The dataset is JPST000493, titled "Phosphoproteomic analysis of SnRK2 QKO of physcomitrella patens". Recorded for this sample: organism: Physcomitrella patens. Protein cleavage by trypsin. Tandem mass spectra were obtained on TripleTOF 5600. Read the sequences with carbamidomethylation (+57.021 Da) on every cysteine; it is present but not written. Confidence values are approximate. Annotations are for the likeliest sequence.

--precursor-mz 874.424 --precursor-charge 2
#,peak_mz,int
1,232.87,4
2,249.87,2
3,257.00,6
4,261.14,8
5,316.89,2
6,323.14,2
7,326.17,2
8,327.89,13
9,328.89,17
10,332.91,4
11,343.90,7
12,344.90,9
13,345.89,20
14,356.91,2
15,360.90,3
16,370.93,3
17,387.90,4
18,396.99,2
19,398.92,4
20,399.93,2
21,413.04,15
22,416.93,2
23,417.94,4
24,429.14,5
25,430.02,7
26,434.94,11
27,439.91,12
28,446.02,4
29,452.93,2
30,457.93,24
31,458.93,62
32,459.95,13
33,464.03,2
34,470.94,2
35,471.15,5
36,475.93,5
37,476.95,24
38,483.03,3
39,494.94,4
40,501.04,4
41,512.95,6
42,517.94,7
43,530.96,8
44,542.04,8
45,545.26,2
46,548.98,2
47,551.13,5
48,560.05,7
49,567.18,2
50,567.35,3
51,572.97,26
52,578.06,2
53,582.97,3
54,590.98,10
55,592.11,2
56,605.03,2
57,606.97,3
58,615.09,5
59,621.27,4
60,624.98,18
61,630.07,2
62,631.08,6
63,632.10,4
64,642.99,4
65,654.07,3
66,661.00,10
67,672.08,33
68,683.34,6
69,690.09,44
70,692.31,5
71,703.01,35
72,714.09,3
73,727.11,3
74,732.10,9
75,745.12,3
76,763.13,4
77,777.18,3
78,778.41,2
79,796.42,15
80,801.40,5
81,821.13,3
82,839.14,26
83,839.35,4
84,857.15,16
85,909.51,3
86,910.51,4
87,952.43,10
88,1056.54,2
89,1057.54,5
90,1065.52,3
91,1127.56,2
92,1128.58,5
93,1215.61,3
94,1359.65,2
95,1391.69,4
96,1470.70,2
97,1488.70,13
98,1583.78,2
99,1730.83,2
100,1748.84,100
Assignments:
y2 261.14
y6 621.27
y7 692.31
y8 839.35
y9 952.43
y10 1065.52
b6 683.34
b7 796.42
b8 909.51
b9 1056.54
b7-18 778.41
b15-17 1583.78
Possible identities:
1) DNKPDLILM[Oxidation]ASGSELE - 85%
Formula: C73H122N18O29S; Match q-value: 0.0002; Precursor neutral mass: 1746.833 Da; Order taken from the database: D1-L6, S11-E14, L15-E16